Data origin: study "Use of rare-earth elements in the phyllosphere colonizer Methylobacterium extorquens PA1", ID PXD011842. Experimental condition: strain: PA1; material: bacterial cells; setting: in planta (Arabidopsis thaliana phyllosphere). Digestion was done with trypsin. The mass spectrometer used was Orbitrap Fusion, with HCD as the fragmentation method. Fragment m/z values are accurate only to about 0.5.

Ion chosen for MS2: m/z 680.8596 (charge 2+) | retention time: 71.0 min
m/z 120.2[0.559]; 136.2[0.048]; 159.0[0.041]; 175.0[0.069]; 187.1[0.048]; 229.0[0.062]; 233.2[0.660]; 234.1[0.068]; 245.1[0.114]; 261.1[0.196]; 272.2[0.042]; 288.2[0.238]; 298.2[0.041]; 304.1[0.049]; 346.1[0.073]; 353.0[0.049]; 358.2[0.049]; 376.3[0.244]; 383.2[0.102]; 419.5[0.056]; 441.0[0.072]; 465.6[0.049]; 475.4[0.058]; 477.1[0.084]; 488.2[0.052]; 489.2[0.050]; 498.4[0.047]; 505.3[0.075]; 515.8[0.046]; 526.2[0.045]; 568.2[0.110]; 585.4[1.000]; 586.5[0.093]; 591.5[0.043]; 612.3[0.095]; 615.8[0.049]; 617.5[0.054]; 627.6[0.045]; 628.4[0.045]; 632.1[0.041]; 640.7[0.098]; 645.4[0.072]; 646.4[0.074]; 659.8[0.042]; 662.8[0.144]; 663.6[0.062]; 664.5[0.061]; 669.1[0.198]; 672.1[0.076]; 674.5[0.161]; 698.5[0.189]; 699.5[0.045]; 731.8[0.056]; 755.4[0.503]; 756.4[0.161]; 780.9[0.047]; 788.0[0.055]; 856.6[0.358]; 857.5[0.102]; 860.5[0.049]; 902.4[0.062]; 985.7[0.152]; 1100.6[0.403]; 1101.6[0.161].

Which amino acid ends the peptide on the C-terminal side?
R = arginine.

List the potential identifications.
1) FLDETGLPAELR - almost certain

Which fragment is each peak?
175.0  y1+
233.2  a2+
261.1  b2+
288.2  y2+
358.2  b3-H2O+
376.3  b3+
477.1  a4+
505.3  b4+
585.4  y5+
586.5  y5+ isotope
645.4  b6-H2O+
698.5  y6+
699.5  y6+ isotope
755.4  y7+
756.4  y7+ isotope
856.6  y8+
857.5  y8+ isotope
985.7  y9+
1100.6  y10+
1101.6  y10+ isotope

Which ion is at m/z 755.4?
At m/z 755.4: y7+, corresponding to the last 7 residues (GLPAELR), charge 1+.

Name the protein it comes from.
histidine kinase (TK0001_3029, A0A2N9AQJ6), residues 23 to 34 (other genes whose proteins hold it: 2).

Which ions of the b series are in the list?
b2, b3 and b4.

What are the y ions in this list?
y1, y2, y5, y6, y7, y8, y9 and y10.